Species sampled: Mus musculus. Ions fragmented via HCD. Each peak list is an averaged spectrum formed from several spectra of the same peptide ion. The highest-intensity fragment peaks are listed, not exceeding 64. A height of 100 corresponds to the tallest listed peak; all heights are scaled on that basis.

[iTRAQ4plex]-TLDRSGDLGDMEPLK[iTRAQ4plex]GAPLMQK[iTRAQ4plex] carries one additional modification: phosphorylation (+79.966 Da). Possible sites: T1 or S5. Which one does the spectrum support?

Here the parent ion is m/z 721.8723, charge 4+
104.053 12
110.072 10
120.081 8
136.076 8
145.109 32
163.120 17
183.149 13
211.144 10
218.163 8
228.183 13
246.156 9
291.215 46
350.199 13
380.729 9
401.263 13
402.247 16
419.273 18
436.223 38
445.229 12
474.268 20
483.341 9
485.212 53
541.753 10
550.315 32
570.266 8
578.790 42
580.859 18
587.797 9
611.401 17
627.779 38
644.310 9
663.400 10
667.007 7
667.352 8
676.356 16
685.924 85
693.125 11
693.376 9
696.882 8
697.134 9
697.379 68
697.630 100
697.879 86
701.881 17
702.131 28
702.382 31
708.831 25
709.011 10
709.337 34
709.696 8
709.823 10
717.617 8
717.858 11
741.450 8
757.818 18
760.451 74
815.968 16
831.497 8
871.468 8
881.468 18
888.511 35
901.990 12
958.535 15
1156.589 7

The modification is located at S5, i.e. [iTRAQ4plex]-TLDRS[Phospho]GDLGDMEPLK[iTRAQ4plex]GAPLMQK[iTRAQ4plex]. The signal assigned to b1 at 246.156 and b3 at 474.268 is compatible with S5 and not with T1.

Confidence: 0.99
Fragment matches: 104.053 is Imm-M | 145.109 is intact tag | 183.149 is internal-PL-28 | 211.144 is internal-PL | 218.163 is a1 | 246.156 is b1 | 291.215 is y1 | 350.199 is b5-98^2 | 380.729 is y5^2 | 401.263 is y2-18 | 402.247 is y2-17 | 419.273 is y2 | 436.223 is b7-98^2 | 474.268 is b3 | 483.341 is internal-PLK[iTRAQ4plex] | 485.212 is b7^2 | 541.753 is b8^2 | 550.315 is y3 | 570.266 is b9^2 | 578.790 is b10-98^2 | 580.859 is y8^2 | 611.401 is internal-PLK[iTRAQ4plex]GA | 627.779 is b10^2 | 644.310 is b11-98^2 | 663.400 is y4 | 685.924 is y10^2 | 697.379 is precursor-98^4 | 697.630 is precursor-98^4 iso1 | 697.879 is precursor-98^4 iso2 | 708.831 is b12-98^2 | 709.011 is b17^3 | 709.337 is b12-98^2 iso1 | 717.617 is precursor-17^4 | 717.858 is precursor-17^4 iso1 | 741.450 is y11-18^2 | 757.818 is b12^2 | 760.451 is y5 | 815.968 is y12^2 | 831.497 is y6 | 888.511 is y7 | 901.990 is y14^2 | 958.535 is y15^2